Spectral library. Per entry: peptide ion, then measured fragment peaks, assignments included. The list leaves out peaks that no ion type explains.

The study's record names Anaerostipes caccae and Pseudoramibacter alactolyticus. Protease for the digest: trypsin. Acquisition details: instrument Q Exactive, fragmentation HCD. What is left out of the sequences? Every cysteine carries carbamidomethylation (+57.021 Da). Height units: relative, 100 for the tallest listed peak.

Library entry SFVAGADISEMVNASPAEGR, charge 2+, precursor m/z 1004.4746
173.129: I = 7 internal IS-CO
201.123: I = 8 internal IS
207.112: I = 29 a2
232.140: I = 26 y2
235.107: I = 35 b2
315.132: I = 13 internal AGAD
334.176: I = 27 b3
405.211: I = 14 b4
444.218: I = 12 b5-H2O
529.276: I = 50 y5
616.306: I = 30 y6
648.300: I = 18 b7
687.346: I = 15 y7
801.379: I = 50 y8
900.457: I = 35 y9
1031.495: I = 26 y10
1160.543: I = 24 y11
1247.570: I = 100 y12
1360.674: I = 31 y13
1475.695: I = 42 y14
1546.708: I = 23 y15
1603.725: I = 51 y16
1674.791: I = 31 y17
Certainty: confident, 99%

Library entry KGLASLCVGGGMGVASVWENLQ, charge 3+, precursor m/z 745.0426
157.096: I = 8 internal VG
159.091: I = 40 imm. W
200.139: I = 12 internal NL-CO
228.134: I = 13 internal NL
240.134: I = 12 internal VAS-H2O
244.092: I = 7 internal EN
258.144: I = 6 internal VAS
260.161: I = 33 y2
286.155: I = 13 internal VW
316.129: I = 26 internal WE
357.176: I = 15 y3-NH3
370.245: I = 11 b4
373.187: I = 8 internal LCV
374.203: I = 10 y3
430.171: I = 39 internal WEN
500.770: I = 7 b11^2
501.268: I = 8 b11^2 M+1
503.246: I = 6 y4
543.255: I = 21 internal WENL
570.358: I = 22 b6
594.793: I = 24 b13^2
644.334: I = 9 b14^2
672.294: I = 8 y5-NH3
689.325: I = 14 y5
730.391: I = 31 b7
829.459: I = 39 b8
886.479: I = 14 b9
929.435: I = 12 y8-NH3
943.508: I = 18 b10
1000.522: I = 99 b11
1131.575: I = 32 b12
1171.569: I = 8 b13-NH3
1188.585: I = 100 b13
1358.693: I = 12 b15
1427.713: I = 16 b16-H2O
1445.727: I = 9 b16
1526.787: I = 6 b17-H2O
1544.790: I = 18 b17
Certainty: confident, 99%

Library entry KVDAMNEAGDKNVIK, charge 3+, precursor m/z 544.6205
129.102: I = 100 y1-H2O
130.087: I = 19 y1-NH3
147.113: I = 25 y1
187.071: I = 6 internal DA
215.103: I = 7 internal VD
228.171: I = 5 b2
244.093: I = 5 internal NE
260.196: I = 8 y2
286.140: I = 10 internal VDA
414.236: I = 8 b4
422.748: I = 10 y8^2
473.313: I = 4 y4
478.266: I = 4 y9-H2O^2
538.941: I = 7 parent-NH3^3
601.402: I = 9 y5
628.790: I = 7 b12-NH3^2
637.296: I = 14 b12^2
642.294: I = 9 b6-NH3
645.333: I = 6 y12^2
659.323: I = 8 b6
686.833: I = 8 b13^2
702.846: I = 13 y13^2
716.434: I = 6 y6
743.872: I = 4 y14-NH3^2
752.378: I = 8 y14^2
771.337: I = 5 b7-NH3
773.456: I = 27 y7
788.355: I = 12 b7
844.491: I = 24 y8
973.530: I = 6 y9
1031.449: I = 5 b10
1087.582: I = 9 y10
Certainty: confident, 99%

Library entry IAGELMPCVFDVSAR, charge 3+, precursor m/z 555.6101
120.081: I = 26 imm. F
133.043: I = 10 imm. C(cam)
157.133: I = 11 a2
158.093: I = 3 y1-NH3
175.119: I = 15 y1
185.128: I = 10 b2
187.071: I = 8 internal GE
187.107: I = 4 internal VS
242.151: I = 3 b3
245.132: I = 5 internal LM
246.156: I = 4 y2
263.104: I = 8 internal FD
300.156: I = 17 internal GEL
316.164: I = 5 y3-NH3
333.189: I = 21 y3
343.198: I = 6 a4
353.184: I = 4 b4-H2O
357.160: I = 14 internal PCV
371.192: I = 22 b4
431.198: I = 4 internal GELM
432.257: I = 55 y4
456.281: I = 8 a5
484.278: I = 12 b5
525.753: I = 23 y9^2
547.283: I = 55 y5
615.319: I = 21 b6
619.257: I = 6 internal PCVFD
694.351: I = 100 y6
712.371: I = 5 b7
793.421: I = 42 y7
953.452: I = 25 y8
1050.503: I = 45 y9
Certainty: confident, 99%

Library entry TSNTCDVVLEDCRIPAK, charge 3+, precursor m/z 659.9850
147.113: I = 25 y1
161.092: I = 51 a2
171.076: I = 11 b2-H2O
188.103: I = 10 internal NT-CO
189.087: I = 38 b2
202.082: I = 9 internal SN
216.098: I = 14 internal NT
218.150: I = 9 y2
262.086: I = 8 internal TC
276.066: I = 17 internal CD
285.120: I = 10 b3-H2O
314.171: I = 15 internal DVV
315.203: I = 54 y3
372.713: I = 34 y6^2
375.133: I = 30 internal CDV
377.115: I = 18 internal TCD
404.181: I = 9 b4
430.224: I = 8 y7^2
491.156: I = 10 internal NTCD
551.292: I = 28 y9^2
600.828: I = 28 y10^2
650.361: I = 19 y11^2
650.864: I = 20 y11^2 M+1
707.869: I = 24 y12^2
708.374: I = 28 y12^2 M+1
744.425: I = 49 y6
787.886: I = 60 y13^2
829.407: I = 13 y14-H2O^2
838.410: I = 44 y14^2
859.454: I = 38 y7
886.441: I = 18 y15-H2O^2
886.927: I = 20 y15-NH3^2
895.438: I = 32 y15^2
930.443: I = 10 y16-NH3^2
938.958: I = 16 y16^2
970.479: I = 11 y8-H2O
988.485: I = 65 y8
1101.577: I = 100 y9
1200.650: I = 62 y10
1299.710: I = 10 y11
1414.737: I = 19 y12
Certainty: confident, 99%